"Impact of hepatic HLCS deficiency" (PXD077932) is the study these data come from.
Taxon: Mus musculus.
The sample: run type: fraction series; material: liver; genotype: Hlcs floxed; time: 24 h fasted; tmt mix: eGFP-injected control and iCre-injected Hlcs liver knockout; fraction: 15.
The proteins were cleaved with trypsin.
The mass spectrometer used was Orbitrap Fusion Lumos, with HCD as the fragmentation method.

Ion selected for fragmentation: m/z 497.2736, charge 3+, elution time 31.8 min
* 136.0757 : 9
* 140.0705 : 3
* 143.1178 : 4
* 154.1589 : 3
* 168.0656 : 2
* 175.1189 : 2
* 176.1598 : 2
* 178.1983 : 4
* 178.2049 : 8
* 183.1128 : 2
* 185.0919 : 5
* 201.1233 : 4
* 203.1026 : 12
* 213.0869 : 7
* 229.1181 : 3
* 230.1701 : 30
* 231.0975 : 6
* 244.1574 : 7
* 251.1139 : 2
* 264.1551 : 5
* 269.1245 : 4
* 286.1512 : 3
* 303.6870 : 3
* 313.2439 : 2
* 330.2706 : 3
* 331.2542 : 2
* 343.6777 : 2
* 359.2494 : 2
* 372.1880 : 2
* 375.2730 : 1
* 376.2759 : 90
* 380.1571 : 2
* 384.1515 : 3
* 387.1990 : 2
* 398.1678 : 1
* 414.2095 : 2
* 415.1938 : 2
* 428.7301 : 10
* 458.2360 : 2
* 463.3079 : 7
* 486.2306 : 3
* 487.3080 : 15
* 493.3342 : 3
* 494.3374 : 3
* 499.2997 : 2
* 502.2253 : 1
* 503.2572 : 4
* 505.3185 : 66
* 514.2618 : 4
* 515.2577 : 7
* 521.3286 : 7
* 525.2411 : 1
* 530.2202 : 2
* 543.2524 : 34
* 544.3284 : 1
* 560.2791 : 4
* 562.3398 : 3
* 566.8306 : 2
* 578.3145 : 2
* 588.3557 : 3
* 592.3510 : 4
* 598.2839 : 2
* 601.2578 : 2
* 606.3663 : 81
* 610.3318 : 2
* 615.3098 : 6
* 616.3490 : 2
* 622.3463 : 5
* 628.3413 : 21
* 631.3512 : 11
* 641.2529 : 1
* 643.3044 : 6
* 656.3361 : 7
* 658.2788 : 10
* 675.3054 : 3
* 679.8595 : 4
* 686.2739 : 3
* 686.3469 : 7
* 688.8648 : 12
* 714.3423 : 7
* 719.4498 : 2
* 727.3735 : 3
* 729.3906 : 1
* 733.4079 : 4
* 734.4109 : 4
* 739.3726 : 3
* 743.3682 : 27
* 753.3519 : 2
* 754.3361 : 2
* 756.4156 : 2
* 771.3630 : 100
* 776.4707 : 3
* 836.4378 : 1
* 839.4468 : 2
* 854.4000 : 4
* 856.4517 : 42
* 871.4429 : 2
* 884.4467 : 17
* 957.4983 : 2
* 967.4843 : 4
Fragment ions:
m/z 376.2759: y1
m/z 505.3185: y2
m/z 606.3663: y3
m/z 303.6870: y3(2+)
m/z 719.4498: y4
m/z 776.4707: y5
m/z 566.8306: y8(2+)
m/z 631.3512: y9(2+)
m/z 688.8648: y10(2+)
m/z 229.1181: b2
m/z 514.2618: b4
m/z 643.3044: b5
m/z 714.3423: b6
m/z 771.3630: b7
m/z 884.4467: b8
m/z 359.2494: y1-17
m/z 487.3080: y2-18
m/z 244.1574: y2-18(2+)
m/z 588.3557: y3-18
m/z 622.3463: y9-18(2+)
m/z 679.8595: y10-18(2+)
m/z 753.3519: b7-18
m/z 754.3361: b7-17
m/z 967.4843: b9-18
m/z 201.1233: a2
m/z 615.3098: a5
m/z 686.3469: a6
m/z 743.3682: a7
m/z 856.4517: a8
m/z 203.1026: int TE-28
m/z 213.0869: int TE-18
m/z 231.0975: int TE
m/z 286.1512: int ER
m/z 414.2095: int REAG
m/z 415.1938: int ERE
m/z 486.2306: int EREA
m/z 530.2202: int DERE
m/z 230.1701: intact tag
Candidate: LDEREAGITEK(+229.16)
Posterior probability: 0.99
Elemental formula: C60[13C]4H109N16[15N]O23
Explained intensity: 71%
Neutral mass: 1488.799 Da
Stretches of unproven order: none